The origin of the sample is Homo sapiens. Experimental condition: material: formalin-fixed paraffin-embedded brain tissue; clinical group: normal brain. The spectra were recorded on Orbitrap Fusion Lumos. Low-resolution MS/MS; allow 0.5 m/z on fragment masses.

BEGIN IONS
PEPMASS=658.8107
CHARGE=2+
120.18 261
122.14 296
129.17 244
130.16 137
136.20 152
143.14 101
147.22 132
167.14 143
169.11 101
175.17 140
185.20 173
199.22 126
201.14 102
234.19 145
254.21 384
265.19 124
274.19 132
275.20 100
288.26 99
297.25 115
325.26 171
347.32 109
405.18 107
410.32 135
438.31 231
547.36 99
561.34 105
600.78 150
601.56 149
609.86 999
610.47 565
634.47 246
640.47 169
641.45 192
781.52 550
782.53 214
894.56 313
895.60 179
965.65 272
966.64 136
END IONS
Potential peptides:
1. S(ph)PSAIFSAELSK [highly likely]
2. SPS(ph)AIFSAELSK [less likely]
Elemental formula: C55H90N13O22P | Calculated mass: 1315.6061 Da | Organism: Homo sapiens
Identified fragments (top candidate): 120.18 is imm F; 129.17 is y1-H2O; 147.22 is y1; 167.14 is b2-H3PO4; 234.19 is y2; 254.21 is b3-H3PO4; 265.19 is b2; 325.26 is b4-H3PO4; 347.32 is y3; 405.18 is b4-H2O; 438.31 is b5-H3PO4; 547.36 is y5; 609.86 is p-H3PO4++; 634.47 is y6; 781.52 is y7; 782.53 is y7 M+1; 894.56 is y8; 895.60 is y8 M+1; 965.65 is y9; 966.64 is y9 M+1